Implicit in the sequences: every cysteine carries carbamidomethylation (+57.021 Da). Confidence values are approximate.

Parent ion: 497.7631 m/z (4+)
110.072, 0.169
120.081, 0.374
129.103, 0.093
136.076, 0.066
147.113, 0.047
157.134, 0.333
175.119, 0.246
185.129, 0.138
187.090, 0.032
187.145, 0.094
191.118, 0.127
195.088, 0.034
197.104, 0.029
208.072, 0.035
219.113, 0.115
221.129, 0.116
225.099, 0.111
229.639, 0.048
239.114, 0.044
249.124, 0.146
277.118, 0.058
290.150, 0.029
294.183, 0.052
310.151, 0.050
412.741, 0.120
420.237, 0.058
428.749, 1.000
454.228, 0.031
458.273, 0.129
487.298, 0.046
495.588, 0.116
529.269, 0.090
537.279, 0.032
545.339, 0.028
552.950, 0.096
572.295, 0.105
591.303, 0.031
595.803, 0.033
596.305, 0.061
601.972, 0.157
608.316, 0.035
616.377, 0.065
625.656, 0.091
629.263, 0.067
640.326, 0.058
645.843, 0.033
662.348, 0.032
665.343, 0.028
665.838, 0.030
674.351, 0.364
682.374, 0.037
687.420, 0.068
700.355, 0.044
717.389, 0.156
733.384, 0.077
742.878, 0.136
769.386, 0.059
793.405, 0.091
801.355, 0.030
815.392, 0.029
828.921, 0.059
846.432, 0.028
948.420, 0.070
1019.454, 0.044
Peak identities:
y1 175.119
y4 572.295
y6++ 428.749
y10++ 645.843
y11++ 674.351
y12++ 742.878
y12+++ 495.588
y13++ 793.405
y13+++ 529.269
y14++ 828.921
y14+++ 552.950
y15+++ 601.972
y16+++ 625.656
b2 185.129
y6-NH3++ 420.237
y11-H2O++ 665.343
y11-NH3++ 665.838
b13-NH3++ 700.355
a2 157.134
AF-CO internal 191.118
HG internal 195.088
AF internal 219.113
TH internal 239.114
AFA internal 290.150
ATH internal 310.151
Imm-H 110.072
Imm-F 120.081
Imm-Y 136.076
Assignment: LAFATHGTAFDKRPYHR, probability 0.99
PTMs: none | Calculated monoisotopic mass: 1987.0177 Da | Bond coverage: 10 of 16 | Order not fixed by the main ion series: T8-D11, K12-R13, P14-H16

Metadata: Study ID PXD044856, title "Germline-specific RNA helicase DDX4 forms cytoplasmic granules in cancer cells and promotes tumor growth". The sample was sourced from Homo sapiens. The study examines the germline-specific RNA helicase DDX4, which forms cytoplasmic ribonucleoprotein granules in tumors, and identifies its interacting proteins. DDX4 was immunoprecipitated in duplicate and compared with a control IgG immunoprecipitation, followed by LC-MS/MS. Digestion protease: trypsin. Note that the data were acquired on LTQ Orbitrap Elite with HCD fragmentation.